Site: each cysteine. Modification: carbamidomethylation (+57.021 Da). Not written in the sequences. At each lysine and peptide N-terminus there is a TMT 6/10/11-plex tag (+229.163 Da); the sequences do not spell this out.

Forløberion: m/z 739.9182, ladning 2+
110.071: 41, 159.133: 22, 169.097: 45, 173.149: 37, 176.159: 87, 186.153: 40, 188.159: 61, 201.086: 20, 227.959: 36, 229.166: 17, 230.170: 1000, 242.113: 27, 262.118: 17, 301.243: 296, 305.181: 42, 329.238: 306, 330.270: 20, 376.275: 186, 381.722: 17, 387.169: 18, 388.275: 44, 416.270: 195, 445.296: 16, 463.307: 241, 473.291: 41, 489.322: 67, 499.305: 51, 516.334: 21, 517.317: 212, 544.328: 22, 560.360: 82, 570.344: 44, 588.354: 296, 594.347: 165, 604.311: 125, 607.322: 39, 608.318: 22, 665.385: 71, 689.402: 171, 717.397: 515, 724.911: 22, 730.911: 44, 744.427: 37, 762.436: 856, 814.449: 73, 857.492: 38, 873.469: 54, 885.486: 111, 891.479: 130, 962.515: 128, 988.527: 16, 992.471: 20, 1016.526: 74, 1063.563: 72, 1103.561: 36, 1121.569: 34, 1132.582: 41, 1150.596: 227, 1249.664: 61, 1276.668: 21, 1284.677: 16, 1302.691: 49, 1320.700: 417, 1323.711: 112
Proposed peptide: VSTAEPAMSK (confident)
Modifications: only the fixed ones; Calculated mass: 1477.8216 Da; Error: +0.2 ppm; Intensity explained: 80%; Protein: LP10131p (Dmel\CG12009, Q9VZR6); Protein positions: 852-861; Species: Drosophila melanogaster; Observed mass: 1477.822 Da
Fragment matches:
  169.097 internal PA
  201.086 internal AE
  230.170 cleaved tag
  301.243 a1
  329.238 b1
  376.275 y1
  381.722 y5^2
  387.169 internal PAMS
  388.275 a2
  416.270 b2
  445.296 y2-H2O
  463.307 y2
  489.322 a3
  499.305 b3-H2O
  517.317 b3
  560.360 a4
  570.344 b4-H2O
  588.354 b4
  594.347 y3
  665.385 y4
  689.402 a5
  717.397 b5
  730.911 precursor-H2O^2
  744.427 y5-H2O
  762.436 y5
  814.449 b6
  857.492 a7
  873.469 y6-H2O
  885.486 b7
  891.479 y6
  962.515 y7
  988.527 a8
  1016.526 b8
  1063.563 y8
  1103.561 b9
  1132.582 y9-H2O
  1150.596 y9

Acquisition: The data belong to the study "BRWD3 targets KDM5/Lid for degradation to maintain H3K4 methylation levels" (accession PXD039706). In terms of species, the sample is from Drosophila melanogaster. The proteins were cleaved with trypsin. Spectra were acquired by HCD fragmentation; the instrument was Orbitrap Fusion.